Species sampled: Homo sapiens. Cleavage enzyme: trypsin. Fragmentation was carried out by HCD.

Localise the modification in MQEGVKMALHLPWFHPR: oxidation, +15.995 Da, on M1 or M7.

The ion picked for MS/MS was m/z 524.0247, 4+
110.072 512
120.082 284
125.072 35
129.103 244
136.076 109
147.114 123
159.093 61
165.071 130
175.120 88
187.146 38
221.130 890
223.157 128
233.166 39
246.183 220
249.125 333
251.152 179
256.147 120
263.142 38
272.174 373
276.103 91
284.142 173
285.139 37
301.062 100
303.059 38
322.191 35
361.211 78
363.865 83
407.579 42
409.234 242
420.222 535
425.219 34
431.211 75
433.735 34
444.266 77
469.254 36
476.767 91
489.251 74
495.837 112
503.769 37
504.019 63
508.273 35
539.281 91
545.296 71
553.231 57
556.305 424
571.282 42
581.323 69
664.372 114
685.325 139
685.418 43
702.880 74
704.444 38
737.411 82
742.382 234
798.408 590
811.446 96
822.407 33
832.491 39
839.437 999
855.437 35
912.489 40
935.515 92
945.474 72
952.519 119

The modification sits at M1, so the peptide is M[+15.9949]QEGVKMALHLPWFHPR. A modification at M1 accounts for b2+ at 276.103 and y11++ at 702.880, whereas one at M7 does not.

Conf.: very high
Peak assignments:
175.120 → y1+
272.174 → y2+
409.234 → y3+
556.305 → y4+
742.382 → y5+
839.437 → y6+
420.222 → y6++
952.519 → y7+
476.767 → y7++
545.296 → y8++
363.865 → y8+++
702.880 → y11++
276.103 → b2+
571.282 → b10++
539.281 → y4-NH3+
822.407 → y6-NH3+
223.157 → internal-LH-CO
251.152 → internal-LH
256.147 → internal-PW-CO
284.142 → internal-PW
322.191 → internal-ALH
431.211 → internal-PWF
444.266 → internal-KMAL
110.072 → imm H
120.082 → imm F
159.093 → imm W